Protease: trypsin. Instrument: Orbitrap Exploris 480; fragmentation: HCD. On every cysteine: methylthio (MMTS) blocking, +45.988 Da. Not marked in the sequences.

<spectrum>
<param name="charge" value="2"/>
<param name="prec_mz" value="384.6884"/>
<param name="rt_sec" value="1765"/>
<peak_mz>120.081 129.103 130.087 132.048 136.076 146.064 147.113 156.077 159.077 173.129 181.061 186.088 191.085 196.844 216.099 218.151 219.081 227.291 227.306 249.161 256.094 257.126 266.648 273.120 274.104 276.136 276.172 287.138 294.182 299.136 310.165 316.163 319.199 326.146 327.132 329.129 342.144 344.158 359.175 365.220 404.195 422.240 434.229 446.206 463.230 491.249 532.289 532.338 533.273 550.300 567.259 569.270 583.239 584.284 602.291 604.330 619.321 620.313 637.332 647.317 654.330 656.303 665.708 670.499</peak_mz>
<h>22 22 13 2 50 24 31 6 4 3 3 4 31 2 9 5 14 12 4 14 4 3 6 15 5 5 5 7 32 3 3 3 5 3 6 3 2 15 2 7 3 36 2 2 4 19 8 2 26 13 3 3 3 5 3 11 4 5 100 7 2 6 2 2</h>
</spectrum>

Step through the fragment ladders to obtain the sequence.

The uncharged mass of the precursor at m/z 384.6884 (2+) is 767.362 Da.

The y ions, taken from the C-terminus, build up from water plus a proton (19.018):
y1 147.113: +128.095 = K
y2 294.182: +147.069 = F
y3 365.220: +71.038 = A
y4 422.240: +57.020 = G
y5 550.300: +128.060 = Q
y6 637.332: +87.032 = S
Beyond the last y ion, up to the whole peptide (MH+): 131.04 = M

Calculated mass 767.364 Da; matched peptide MSQGAFK.

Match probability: 99%
Fragment annotation:
120.08 → immonium F
129.10 → y(1)-H2O
130.09 → y(1)-NH3
147.11 → y(1)
186.09 → internal-QG
191.09 → a(2)
216.10 → internal-SQ
219.08 → b(2)
257.13 → internal-QGA
273.12 → internal-SQG
276.14 → internal-GAF
276.17 → y(2)-H2O
294.18 → y(2)
310.17 → y(6)-H2O(2+)
329.13 → b(3)-H2O
344.16 → internal-SQGA
365.22 → y(3)
404.20 → internal-QGAF
422.24 → y(4)
533.27 → y(5)-NH3
550.30 → y(5)
619.32 → y(6)-H2O
637.33 → y(6)